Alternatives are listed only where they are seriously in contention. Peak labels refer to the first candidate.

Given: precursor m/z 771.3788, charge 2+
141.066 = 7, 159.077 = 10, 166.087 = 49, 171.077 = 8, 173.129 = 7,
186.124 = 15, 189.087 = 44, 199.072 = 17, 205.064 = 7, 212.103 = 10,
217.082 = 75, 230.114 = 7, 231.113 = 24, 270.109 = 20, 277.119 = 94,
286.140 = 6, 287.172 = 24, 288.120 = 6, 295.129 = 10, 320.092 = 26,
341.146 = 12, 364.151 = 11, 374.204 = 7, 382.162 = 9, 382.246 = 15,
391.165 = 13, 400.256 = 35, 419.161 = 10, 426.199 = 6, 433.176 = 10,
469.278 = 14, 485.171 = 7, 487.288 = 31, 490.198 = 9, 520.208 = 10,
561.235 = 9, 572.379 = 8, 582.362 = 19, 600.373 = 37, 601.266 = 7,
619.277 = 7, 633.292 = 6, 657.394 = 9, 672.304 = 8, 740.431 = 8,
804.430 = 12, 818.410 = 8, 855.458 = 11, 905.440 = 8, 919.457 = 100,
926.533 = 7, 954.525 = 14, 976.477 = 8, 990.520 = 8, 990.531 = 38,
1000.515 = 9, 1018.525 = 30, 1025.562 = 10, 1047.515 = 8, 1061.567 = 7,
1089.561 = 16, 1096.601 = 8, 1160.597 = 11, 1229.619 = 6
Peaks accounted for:
166.09: y1 +F
295.13: y2 +E
382.16: y3 +S
159.08: b2 +TG
287.17: b3 +K
400.26: b4 +I
487.29: b5 +S
600.37: b6 +I
657.39: b7 +G
804.43: b8 +M(ox)
919.46: b9 +D
1018.53: b10 +V
1089.56: b11 +A
1160.60: b12 +A
277.12: y2-H2O
364.15: y3-H2O
141.07: b2-H2O
382.25: b4-H2O
469.28: b5-H2O
582.36: b6-H2O
740.43: b8-CH4SO
855.46: b9-CH4SO
954.53: b10-CH4SO
1000.52: b10-H2O
1025.56: b11-CH4SO
1096.60: b12-CH4SO
1229.62: b13-H2O
572.38: a6
990.53: a10
1061.57: a11
186.12: int. GK
189.09: int. SE-CO
199.07: int. SE-H2O
205.06: int. GM(ox)
212.10: int. AAS-H2O
217.08: int. SE
230.11: int. AAS
270.11: int. ASE-H2O
286.14: int. DVA
288.12: int. ASE
320.09: int. GM(ox)D
419.16: int. GM(ox)DV
433.18: int. IGM(ox)D
Hits:
#1 TGKISIGM(ox)DVAASEF [99%]
Formula: C66H108N16O24S
Intensity explained: 83%
Source protein: Enolase (enol-1, Q27527)
Position in protein: 237-251

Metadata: This one is from Caenorhabditis elegans. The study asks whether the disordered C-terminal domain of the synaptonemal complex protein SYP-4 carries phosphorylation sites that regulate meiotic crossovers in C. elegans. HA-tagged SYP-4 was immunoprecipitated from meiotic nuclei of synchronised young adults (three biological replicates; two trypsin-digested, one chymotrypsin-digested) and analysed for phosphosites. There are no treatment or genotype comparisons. Conditions of this sample: strain: syp-4::ha(ie29); gfp::cosa-1(meIs8); genotype: HA-tagged SYP-4, GFP-tagged COSA-1; material: meiotic nuclei from germline; time: young adult (48 hours after L1); medium: peptone-enriched nematode growth medium with E. coli OP50; treatment: bait: anti-HA antibody (SYP-4::HA); extract: anti-HA immunoprecipitation, in-gel digestion. Proteolysis: chymotrypsin.